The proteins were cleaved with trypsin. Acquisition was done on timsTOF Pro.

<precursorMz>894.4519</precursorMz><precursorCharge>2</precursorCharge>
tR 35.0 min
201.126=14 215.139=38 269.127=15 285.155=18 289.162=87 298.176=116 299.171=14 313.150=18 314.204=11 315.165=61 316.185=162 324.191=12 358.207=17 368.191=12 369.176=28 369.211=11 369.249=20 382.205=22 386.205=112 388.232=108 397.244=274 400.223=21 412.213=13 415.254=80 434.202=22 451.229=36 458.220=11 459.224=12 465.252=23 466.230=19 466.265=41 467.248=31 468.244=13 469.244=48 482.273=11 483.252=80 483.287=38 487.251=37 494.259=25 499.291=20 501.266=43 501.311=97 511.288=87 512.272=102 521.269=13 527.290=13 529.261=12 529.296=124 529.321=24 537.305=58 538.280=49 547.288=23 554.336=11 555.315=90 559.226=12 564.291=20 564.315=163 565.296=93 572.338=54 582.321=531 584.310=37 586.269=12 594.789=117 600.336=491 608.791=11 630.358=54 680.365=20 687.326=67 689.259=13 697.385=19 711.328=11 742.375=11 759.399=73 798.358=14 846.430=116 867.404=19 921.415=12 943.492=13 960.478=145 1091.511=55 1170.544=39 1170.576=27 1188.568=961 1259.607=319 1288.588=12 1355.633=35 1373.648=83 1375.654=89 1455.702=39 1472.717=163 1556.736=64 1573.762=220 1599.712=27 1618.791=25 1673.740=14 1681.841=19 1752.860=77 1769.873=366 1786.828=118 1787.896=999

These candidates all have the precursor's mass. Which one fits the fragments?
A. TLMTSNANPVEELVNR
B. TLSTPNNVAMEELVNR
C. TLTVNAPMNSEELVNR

Candidate C: TLTVNAPMNSEELVNR. Series b and y, matched ions: 7 for A, 7 for B and 21 for C.

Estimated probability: 99%
Explained peaks: 1787.90: precursor, 1188.57: y10, 582.32: b6-H2O, 600.34: b6, 1259.61: y11, 397.24: b4-H2O, 1573.76: y14, 1472.72: y13, 316.19: b3, 960.48: y8, 529.30: b5, 594.79: y10^2+, 298.18: b3-H2O, 846.43: y7, 386.21: int TVNA, 388.23: y3, 512.27: b5-NH3, 501.31: y4, 289.16: y2, 511.29: b5-H2O, 1373.65: y12, 415.25: b4, 759.40: y6, 687.33: y12^2+, 1556.74: y14-NH3, 315.17: int TVN, 1091.51: y9, 630.36: y5, 572.34: a6, 1170.54: y10-H2O, 1455.70: y13-NH3, 215.14: b2, 1355.63: y12-H2O, 382.21: int VNAP, 680.37: b7-NH3, 697.39: b7, 285.16: int VNA, 586.27: y10-NH3^2+, 742.38: y6-NH3